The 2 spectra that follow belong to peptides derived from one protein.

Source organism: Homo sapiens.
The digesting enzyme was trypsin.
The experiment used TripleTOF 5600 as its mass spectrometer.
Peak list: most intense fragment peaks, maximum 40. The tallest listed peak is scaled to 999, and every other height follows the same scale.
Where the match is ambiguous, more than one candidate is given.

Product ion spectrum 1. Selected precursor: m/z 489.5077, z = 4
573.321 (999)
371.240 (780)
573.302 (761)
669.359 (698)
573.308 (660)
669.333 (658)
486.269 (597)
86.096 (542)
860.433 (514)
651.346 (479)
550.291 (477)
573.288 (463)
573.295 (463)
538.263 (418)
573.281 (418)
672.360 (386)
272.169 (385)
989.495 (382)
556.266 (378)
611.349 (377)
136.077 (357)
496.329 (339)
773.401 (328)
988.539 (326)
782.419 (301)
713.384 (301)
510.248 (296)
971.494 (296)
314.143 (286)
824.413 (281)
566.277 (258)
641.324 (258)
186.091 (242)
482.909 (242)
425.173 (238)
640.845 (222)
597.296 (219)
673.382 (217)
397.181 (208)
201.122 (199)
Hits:
  EESPLLIGQQSTVSDVPR, probability 99%
Annotated peaks: Imm-L/I = 86.10, int(TV) = 201.12, y2 = 272.17, int(GQQ) = 314.14, y3 = 371.24, b4-18 = 425.17, y4 = 486.27, b5 = 556.27, y5 = 573.30, b6-18 = 651.35, b6 = 669.33, y6 = 672.36, y7 = 773.40, b7 = 782.42, y8 = 860.43, y9-17 = 971.49

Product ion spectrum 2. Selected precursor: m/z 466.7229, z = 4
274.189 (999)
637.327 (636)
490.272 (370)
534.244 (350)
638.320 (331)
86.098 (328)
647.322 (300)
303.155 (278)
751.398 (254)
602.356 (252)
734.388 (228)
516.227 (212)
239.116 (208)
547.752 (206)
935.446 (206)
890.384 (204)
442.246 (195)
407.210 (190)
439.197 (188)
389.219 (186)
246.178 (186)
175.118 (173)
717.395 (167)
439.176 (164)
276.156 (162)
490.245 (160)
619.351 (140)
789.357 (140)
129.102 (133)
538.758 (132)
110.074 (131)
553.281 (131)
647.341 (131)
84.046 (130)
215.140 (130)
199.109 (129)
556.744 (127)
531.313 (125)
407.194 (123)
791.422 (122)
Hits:
  HTSVQTTSSGSGPFTDVR, probability 99%
Annotated peaks: Imm-Q-17 = 84.05, Imm-H = 110.07, y1 = 175.12, b2 = 239.12, y2 = 274.19, y3 = 389.22, b4-18 = 407.21, y4 = 490.27, b5 = 553.28, b12-18(2+) = 556.74, y5 = 637.33, y13-18(2+) = 647.32, y6 = 734.39, y7 = 791.42, y9 = 935.45

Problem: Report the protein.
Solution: Fibronectin (FN1, P02751).